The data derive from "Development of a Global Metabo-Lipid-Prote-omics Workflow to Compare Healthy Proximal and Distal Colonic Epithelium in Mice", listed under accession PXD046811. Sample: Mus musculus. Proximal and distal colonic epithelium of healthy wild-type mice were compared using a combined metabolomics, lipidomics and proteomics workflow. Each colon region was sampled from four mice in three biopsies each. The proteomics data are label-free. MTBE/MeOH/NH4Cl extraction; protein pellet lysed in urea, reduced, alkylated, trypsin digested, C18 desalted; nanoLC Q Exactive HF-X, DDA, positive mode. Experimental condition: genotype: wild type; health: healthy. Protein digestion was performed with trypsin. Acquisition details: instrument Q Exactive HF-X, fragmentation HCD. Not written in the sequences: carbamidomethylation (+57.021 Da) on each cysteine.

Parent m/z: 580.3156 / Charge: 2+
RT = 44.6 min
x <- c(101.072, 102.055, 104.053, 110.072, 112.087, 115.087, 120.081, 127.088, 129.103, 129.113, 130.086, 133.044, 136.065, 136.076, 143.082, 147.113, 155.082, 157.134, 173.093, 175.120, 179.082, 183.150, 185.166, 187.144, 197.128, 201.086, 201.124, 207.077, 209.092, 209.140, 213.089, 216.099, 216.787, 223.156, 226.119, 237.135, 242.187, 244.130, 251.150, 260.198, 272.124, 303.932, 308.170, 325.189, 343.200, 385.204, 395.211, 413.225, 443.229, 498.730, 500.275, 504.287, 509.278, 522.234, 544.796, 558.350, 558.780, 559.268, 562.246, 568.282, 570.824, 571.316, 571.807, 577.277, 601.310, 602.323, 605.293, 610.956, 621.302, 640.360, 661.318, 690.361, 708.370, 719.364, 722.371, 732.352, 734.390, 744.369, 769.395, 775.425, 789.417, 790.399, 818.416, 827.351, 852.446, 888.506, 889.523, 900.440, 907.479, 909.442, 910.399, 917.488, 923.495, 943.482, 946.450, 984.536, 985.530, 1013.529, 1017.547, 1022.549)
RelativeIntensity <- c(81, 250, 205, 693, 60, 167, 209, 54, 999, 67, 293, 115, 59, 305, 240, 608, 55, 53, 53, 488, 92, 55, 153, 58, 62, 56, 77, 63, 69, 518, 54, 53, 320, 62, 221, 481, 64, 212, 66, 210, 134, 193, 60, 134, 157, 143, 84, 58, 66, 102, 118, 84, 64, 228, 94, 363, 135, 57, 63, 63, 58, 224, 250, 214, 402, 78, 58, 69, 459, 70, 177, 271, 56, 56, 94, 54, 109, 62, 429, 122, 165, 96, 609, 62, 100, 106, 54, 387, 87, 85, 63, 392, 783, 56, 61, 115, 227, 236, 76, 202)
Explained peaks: imm Q = 101.072; imm E = 102.055; imm M = 104.053; imm R-17 = 112.087; y1-18 = 129.103; a1 = 129.113; y1-17 = 130.086; y1 = 147.113; y2-18 = 242.187; y2 = 260.198; b6^2 = 385.204; b3-18 = 395.211; b3 = 413.225; b4-17 = 509.278; precursor-18^2 = 571.316; precursor-17^2 = 571.807; b5 = 640.360; b6 = 769.395; b7 = 900.440; y8-18 = 985.530; b8 = 1013.529
Peptide: RQQLNEMLK, probability 98%
Modifications: none | Elemental formula: C48H86N16O15S | Precursor mass error: -1.1 ppm | Explained intensity: 28% | Bond coverage: 5 of 8 | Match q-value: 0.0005 | Source protein: Dystrophin (Dmd, P11531) | Taxon: Mus musculus | Measured neutral mass: 1158.617 Da | Order not fixed by the main ion series: R1-Q3, L4-N5